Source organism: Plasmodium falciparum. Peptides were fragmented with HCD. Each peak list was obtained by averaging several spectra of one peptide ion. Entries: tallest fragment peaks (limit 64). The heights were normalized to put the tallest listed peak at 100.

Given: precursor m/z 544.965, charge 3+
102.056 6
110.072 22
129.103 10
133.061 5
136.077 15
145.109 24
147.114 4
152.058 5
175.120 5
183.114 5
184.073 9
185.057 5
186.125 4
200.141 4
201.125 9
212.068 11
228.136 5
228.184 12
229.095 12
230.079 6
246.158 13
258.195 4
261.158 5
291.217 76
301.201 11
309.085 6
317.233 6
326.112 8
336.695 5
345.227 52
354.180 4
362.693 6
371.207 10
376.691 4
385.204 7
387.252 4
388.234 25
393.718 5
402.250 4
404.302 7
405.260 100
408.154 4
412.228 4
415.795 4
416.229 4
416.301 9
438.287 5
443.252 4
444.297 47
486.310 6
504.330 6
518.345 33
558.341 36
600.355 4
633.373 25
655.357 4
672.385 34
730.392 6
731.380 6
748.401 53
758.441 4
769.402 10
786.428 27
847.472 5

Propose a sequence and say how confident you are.
[iTRAQ4plex]-TVVNNNVDDINK[iTRAQ4plex]
Confidence: almost certain, 99%
Runners-up: none close

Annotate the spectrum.
y2: 405.260
y1: 291.217
y5: 748.401
b2: 345.227
b3: 444.297
b4: 558.341
b5: 672.385
y3: 518.345
b6: 786.428
y4: 633.373
y2-NH3: 388.234
whole tag: 145.109
b1: 246.158
internal-NN: 229.095
b6-NH3: 769.402
a3: 416.301
y5-H2O: 730.392
a2: 317.233
y5-NH3: 731.380
y6: 847.472
internal-IN: 228.136
b5-NH3: 655.357
internal-IN-CO: 200.141
y2-H2O: 387.252
a6: 758.441